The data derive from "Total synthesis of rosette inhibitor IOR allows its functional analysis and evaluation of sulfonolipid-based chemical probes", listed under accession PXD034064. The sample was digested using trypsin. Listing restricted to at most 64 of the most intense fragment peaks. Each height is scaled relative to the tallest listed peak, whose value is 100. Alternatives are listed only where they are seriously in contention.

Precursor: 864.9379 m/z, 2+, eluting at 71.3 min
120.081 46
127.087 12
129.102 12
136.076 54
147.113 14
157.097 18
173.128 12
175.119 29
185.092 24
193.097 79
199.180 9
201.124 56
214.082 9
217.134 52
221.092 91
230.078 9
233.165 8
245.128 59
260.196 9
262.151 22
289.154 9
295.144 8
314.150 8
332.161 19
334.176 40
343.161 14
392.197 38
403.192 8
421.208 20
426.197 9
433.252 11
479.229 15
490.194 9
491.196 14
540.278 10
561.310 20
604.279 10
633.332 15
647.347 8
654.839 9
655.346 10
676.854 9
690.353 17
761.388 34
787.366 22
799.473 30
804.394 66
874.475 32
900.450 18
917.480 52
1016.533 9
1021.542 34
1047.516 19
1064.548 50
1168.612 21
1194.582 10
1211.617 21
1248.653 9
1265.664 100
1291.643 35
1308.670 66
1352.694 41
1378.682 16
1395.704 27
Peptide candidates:
  GYISPFFINEQK[Carbamyl]SR, probable, 90%
Mods: carbamylation on K12
Formula: C79H117N21O23
Calculated mass: 1727.8631 Da
Intensity explained: 70%
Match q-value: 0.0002
Protein match: Heat shock protein 60 (PTSG_09311, F2UM96)
Position in protein: 215-228
Measured neutral mass: 1727.861 Da
Order not shown by the fragments: G1-Y2
Peaks accounted for:
mz,ion
120.081,imm(F)
136.076,imm(Y)
157.097,int SP-CO
173.128,int IS-CO
175.119,y1+
185.092,int SP
193.097,a2+
201.124,int IS
217.134,int PF-CO
221.092,b2+
245.128,int PF
262.151,y2+
295.144,int FF
314.150,int SPF-H2O
332.161,int SPF
334.176,b3+
392.197,int PFF
421.208,b4+
433.252,y3+
479.229,int SPFF
561.310,y4+
654.839,y10++
655.346,y10++ isotope
690.353,y5+
787.366,y6-NH3+
804.394,y6+
900.450,y7-NH3+
917.480,y7+
1047.516,y8-NH3+
1064.548,y8+
1194.582,y9-NH3+
1211.617,y9+
1291.643,y10-NH3+
1308.670,y10+
1378.682,y11-NH3+
1395.704,y11+